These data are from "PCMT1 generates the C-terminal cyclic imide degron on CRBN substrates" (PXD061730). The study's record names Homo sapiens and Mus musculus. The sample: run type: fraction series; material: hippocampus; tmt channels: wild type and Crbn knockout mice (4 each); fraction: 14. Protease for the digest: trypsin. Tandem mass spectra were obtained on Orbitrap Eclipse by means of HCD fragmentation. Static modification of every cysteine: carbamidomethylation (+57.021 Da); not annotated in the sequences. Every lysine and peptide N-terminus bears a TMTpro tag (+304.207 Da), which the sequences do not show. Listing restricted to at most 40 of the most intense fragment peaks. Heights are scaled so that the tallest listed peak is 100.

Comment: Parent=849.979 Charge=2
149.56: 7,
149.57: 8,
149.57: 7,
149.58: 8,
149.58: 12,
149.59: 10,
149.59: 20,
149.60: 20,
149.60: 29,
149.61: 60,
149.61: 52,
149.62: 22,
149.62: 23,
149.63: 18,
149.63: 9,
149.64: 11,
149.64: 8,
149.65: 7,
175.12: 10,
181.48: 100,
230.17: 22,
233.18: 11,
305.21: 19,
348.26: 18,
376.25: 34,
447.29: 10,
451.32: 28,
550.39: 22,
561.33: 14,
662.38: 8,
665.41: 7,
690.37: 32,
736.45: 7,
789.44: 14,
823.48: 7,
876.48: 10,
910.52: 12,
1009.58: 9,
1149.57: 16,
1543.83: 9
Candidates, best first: {"AANEVSSADVK": 0.99}
PTMs: only the fixed ones | Molecular formula: C60[13C]14H125N15[15N]4O25 | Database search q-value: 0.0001 | Order not fixed by the main ion series: none
Annotated peaks: [(305.21, "intact tag"), (348.26, "a1"), (376.25, "b1"), (447.29, "b2"), (451.32, "y1"), (550.39, "y2"), (561.33, "b3"), (662.38, "a4"), (665.41, "y3"), (690.37, "b4"), (736.45, "y4"), (789.44, "b5"), (823.48, "y5"), (876.48, "b6"), (910.52, "y6"), (1009.58, "y7"), (1149.57, "b9")]